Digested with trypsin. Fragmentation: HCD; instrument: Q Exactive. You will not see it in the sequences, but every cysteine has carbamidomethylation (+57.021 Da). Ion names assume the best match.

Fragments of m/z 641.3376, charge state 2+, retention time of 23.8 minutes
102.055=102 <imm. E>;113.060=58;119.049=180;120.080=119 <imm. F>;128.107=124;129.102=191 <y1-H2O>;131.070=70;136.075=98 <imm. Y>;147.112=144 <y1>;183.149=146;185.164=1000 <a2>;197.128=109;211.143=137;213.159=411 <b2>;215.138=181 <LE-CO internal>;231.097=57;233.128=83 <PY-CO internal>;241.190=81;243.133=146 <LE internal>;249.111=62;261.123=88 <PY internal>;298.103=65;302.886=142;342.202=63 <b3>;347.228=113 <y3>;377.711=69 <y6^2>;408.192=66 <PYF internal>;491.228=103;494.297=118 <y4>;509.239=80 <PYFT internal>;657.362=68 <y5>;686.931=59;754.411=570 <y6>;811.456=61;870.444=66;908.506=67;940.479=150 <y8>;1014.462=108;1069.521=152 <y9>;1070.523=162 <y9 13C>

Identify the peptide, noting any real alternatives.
{"VLEADPYFTVK": "almost certain"}

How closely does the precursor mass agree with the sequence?
We calculate m/z 641.3399, so the error is -3.6 ppm.

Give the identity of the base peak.
m/z 185.164: a2, the first 2 residues (VL), charge 1+, minus CO.